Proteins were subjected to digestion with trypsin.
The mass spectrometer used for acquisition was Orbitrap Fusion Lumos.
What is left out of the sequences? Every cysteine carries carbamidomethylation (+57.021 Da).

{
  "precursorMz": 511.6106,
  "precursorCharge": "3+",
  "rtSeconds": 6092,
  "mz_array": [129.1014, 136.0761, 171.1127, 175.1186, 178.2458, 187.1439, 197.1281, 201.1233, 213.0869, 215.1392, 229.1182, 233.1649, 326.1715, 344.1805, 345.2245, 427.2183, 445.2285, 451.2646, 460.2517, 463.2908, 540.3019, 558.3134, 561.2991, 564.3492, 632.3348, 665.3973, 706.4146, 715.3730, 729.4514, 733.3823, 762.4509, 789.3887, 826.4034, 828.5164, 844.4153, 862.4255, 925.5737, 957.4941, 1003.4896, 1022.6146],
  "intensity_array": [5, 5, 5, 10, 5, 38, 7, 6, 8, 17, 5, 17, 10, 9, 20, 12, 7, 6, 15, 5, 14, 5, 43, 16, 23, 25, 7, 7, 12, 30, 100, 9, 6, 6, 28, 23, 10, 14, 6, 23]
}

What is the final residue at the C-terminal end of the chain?
Arginine (R)

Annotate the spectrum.
| m/z | ion |
|---|---|
| 171.1127 | int(AV) |
| 175.1186 | y1 |
| 187.1439 | a2 |
| 197.1281 | b2-H2O |
| 215.1392 | b2 |
| 326.1715 | b3-H2O |
| 344.1805 | b3 |
| 345.2245 | y3 |
| 427.2183 | b4-H2O |
| 445.2285 | b4 |
| 460.2517 | y4 |
| 540.3019 | b5-H2O |
| 558.3134 | b5 |
| 561.2991 | y5 |
| 632.3348 | y6 |
| 715.3730 | y7-H2O |
| 733.3823 | y7 |
| 844.4153 | y8-H2O |
| 862.4255 | y8 |
| 957.4941 | y9-H2O |

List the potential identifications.
TLETIIETATDAVR
Conf.: confident, 99%

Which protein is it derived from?
Cilia- and flagella-associated protein 157 (g.14598, A0A1B6G5B9, Cuerna arida), residues 350 to 363.

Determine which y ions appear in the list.
y1, y3, y4, y5, y6, y7 and y8.

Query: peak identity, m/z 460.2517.
m/z 460.2517 is identified as y4, representing the last 4 residues (DAVR), charge 1+.